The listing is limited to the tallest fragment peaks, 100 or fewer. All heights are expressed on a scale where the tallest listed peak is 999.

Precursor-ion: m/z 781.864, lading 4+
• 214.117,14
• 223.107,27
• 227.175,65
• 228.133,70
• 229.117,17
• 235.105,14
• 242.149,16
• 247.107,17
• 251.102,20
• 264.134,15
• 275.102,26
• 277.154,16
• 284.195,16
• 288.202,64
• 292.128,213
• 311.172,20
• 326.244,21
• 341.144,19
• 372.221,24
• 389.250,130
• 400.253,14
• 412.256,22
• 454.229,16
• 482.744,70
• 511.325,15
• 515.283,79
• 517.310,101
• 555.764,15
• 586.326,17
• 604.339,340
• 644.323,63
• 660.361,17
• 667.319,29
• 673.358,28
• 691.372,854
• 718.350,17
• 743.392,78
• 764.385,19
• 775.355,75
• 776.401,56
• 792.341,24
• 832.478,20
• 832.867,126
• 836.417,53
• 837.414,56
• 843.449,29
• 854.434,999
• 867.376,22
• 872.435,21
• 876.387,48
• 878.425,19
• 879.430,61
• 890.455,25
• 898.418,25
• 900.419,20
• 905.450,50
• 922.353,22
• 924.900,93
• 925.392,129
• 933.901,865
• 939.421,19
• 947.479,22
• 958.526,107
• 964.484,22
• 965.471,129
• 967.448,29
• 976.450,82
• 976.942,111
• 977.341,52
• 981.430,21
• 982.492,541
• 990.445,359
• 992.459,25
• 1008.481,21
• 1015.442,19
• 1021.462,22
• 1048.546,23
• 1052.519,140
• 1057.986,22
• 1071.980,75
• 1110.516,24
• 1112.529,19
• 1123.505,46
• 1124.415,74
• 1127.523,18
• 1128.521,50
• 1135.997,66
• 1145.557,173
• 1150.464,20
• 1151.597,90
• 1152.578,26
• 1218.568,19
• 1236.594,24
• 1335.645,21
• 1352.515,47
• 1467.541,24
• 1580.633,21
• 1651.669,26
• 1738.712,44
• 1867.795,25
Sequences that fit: {"KSALDEVFGRDDTDDSDIYQYSSQTLR": "99%"}
Backbone bonds with an ion: 19 of 26
Protein match: Protein PAL1 (PAL1, Q05518)
Residues the ladder does not order: K1-L4, R10-D12, T13-D14, L26-R27
Fragment ions: 223.107 = int(YS-CO); 229.117 = int(LD); 251.102 = int(YS); 264.134 = int(YQ-CO); 277.154 = int(IY); 288.202 = y2; 292.128 = int(YQ); 372.221 = y3-NH3; 389.250 = y3; 400.253 = b4; 482.744 = y8-H2O²⁺; 515.283 = b5; 517.310 = y4; 586.326 = y5-H2O; 604.339 = y5; 644.323 = b6; 667.319 = b12²⁺; 673.358 = y6-H2O; 691.372 = y6; 743.392 = b7; 775.355 = b14²⁺; 832.867 = b15²⁺; 836.417 = y7-H2O; 837.414 = y7-NH3; 854.434 = y7; 867.376 = b16-H2O²⁺; 872.435 = b8-H2O; 876.387 = b16²⁺; 890.455 = b8; 924.900 = b17-H2O²⁺; 925.392 = b17-NH3²⁺; 933.901 = b17²⁺; 947.479 = b9; 964.484 = y8-H2O; 965.471 = y8-NH3; 981.430 = b18-H2O²⁺; 982.492 = y8; 990.445 = b18²⁺; 1071.980 = b19²⁺; 1128.521 = y9-NH3; 1135.997 = b20²⁺; 1145.557 = y9

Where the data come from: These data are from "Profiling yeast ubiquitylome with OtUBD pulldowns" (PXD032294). Sampled organism(s): Saccharomyces cerevisiae. Recorded for this sample: material: whole cell lysate, affinity pulldown eluate; medium: YPD; time: mid-exponential phase. Proteolytic enzyme: trypsin. Instrument of acquisition: Q Exactive.